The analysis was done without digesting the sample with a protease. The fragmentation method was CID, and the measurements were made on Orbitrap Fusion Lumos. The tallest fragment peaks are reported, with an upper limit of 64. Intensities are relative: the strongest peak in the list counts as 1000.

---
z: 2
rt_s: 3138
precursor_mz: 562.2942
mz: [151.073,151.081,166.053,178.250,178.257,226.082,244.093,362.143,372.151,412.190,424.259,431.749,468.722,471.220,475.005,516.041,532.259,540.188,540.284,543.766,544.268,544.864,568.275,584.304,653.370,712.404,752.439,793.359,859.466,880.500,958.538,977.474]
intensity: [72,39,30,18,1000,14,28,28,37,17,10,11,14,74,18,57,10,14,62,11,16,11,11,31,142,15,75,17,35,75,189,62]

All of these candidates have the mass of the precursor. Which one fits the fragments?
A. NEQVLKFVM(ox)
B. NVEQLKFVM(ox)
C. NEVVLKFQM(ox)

A fits best. The counts of b and y ions that match are 13 for A, 9 for B and 4 for C.

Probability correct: 99%
Fragment annotation: 958.538: b8 | 653.370: y5 | 880.500: y7 | 752.439: y6 | 471.220: b4 | 540.284: y4 | 372.151: b3 | 859.466: b7 | 584.304: b5 | 166.053: y1 | 244.093: b2 | 412.190: y3 | 712.404: b6 | 226.082: b2-H2O